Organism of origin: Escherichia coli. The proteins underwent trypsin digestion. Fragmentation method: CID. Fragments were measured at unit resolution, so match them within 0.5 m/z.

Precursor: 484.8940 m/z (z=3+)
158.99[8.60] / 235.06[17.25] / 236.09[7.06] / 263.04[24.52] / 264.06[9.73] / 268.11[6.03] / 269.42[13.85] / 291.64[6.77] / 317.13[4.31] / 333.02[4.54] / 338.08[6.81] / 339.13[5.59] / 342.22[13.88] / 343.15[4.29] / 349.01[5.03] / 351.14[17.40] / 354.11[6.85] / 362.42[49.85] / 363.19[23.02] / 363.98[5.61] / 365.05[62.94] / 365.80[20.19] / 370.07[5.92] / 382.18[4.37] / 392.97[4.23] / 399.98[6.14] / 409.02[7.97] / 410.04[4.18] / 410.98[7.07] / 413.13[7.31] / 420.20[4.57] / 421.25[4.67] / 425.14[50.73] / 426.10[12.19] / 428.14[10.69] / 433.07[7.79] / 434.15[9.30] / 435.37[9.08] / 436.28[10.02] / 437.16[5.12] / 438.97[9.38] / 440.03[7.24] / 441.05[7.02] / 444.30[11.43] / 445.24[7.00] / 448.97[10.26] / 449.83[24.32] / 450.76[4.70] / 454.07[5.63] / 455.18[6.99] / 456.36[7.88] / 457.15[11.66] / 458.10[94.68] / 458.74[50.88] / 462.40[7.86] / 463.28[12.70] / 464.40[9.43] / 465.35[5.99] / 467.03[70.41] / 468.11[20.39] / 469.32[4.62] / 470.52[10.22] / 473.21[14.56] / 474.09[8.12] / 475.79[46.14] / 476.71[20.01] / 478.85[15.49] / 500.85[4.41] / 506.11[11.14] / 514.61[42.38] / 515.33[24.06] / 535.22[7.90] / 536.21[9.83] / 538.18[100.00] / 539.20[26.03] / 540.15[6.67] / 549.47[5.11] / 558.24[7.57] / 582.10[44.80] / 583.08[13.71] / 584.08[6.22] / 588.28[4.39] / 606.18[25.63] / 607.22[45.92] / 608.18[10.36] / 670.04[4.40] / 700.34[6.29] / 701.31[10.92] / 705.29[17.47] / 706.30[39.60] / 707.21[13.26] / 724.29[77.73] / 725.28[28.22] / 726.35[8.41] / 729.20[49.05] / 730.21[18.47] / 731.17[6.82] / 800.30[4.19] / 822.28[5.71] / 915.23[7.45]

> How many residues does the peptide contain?
11 residues in total.

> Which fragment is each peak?
y2 338.08, y3 425.14, y4 538.18, y5 724.29, y5++ 362.42, y6++ 436.28, b3 354.11, b5 582.10, b5++ 291.64, b6 729.20, b6++ 365.05, b7 915.23, b7++ 458.10, b8++ 514.61, b9++ 558.24, prec-H2O+++ 478.85, immonium W 158.99, y3 M+1 426.10, y4 M+1 539.20, b5 M+1 583.08, y5 M+1 725.28, b6 M+1 730.21

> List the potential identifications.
{"HTDNNFWLSYR": 0.99}

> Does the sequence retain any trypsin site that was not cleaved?
No, none.

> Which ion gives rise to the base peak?
Peak m/z 538.18 -> y4: the last 4 residues (LSYR), charge 1+.

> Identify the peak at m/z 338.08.
The peak at m/z 338.08 comes from y2, that is, the last 2 residues (YR), charge 1+.